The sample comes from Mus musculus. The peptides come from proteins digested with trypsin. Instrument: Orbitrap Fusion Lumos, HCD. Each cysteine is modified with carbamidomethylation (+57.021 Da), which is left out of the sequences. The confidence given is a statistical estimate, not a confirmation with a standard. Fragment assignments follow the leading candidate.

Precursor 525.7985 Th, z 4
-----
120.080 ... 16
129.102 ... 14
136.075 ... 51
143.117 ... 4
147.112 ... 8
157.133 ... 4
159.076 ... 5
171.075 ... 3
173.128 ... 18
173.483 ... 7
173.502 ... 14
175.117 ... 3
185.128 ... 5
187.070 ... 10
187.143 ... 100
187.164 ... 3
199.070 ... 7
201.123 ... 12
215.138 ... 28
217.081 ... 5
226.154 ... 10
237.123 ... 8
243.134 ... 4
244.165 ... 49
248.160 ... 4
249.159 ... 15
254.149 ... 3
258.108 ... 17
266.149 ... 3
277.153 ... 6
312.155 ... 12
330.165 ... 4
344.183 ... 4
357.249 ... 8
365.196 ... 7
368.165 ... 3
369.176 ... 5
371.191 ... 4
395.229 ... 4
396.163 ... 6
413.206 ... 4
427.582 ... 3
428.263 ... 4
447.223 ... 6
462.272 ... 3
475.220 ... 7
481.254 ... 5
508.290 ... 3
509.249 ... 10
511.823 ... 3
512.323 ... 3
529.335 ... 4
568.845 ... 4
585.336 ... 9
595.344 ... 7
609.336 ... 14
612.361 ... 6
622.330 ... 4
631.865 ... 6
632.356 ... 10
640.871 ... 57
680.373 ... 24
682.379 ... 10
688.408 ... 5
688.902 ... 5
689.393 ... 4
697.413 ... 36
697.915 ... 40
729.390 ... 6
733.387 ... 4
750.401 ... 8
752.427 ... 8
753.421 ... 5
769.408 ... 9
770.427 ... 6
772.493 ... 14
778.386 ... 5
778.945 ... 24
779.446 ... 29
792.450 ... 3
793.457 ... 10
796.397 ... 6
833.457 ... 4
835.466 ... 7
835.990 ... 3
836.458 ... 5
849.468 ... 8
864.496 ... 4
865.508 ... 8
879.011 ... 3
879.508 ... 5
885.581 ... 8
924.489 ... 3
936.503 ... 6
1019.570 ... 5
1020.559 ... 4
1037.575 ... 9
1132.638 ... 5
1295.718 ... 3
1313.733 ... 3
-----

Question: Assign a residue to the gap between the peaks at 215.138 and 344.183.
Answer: Peak-to-peak difference 129.045; matches glutamate (E), residue mass 129.043.

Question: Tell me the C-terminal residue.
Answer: That is lysine (K).

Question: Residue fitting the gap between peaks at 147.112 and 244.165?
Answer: Peak-to-peak difference 97.053; matches proline (P), residue mass 97.053.

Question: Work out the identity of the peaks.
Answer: 147.112 [y1]; 244.165 [y2]; 357.249 [y3]; 772.493 [y7]; 885.581 [y8]; 511.823 [y9++]; 568.845 [y10++]; 612.361 [y11++]; 640.871 [y12++]; 427.582 [y12+++]; 697.413 [y13++]; 778.945 [y14++]; 879.011 [y16++]; 215.138 [b2]; 344.183 [b3]; 129.102 [y1-H2O]; 226.154 [y2-H2O]; 631.865 [y12-H2O++]; 632.356 [y12-NH3++]; 688.408 [y13-H2O++]; 688.902 [y13-NH3++]; 770.427 [y14-NH3++]; 413.206 [b4-H2O]; 187.143 [a2]; 173.128 [internal SL-CO]; 199.070 [internal ES-H2O]; 201.123 [internal SL]; 217.081 [internal ES]; 243.134 [internal LE]; 249.159 [internal LY-CO]; 277.153 [internal LY]; 312.155 [internal LES-H2O]; 330.165 [internal LES]; 365.196 [internal NHI]; 396.163 [internal GSNH]; 136.075 [immonium Y]; 512.323 [y9++ isotope]; 697.915 [y13++ isotope]; 779.446 [y14++ isotope]; 879.508 [y16++ isotope]

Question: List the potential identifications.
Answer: TLESLYLGSNHISSIKLPK
Certainty: almost certain

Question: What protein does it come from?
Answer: CD180 antigen (Cd180, Q62192), residues 150 to 168.

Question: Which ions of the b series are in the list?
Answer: b2 and b3.

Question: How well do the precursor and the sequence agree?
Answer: Error +1.1 ppm vs. calculated m/z 525.7979.

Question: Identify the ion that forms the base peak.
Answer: The peak at m/z 187.143 comes from a2, that is, the first 2 residues (TL), charge 1+, minus CO.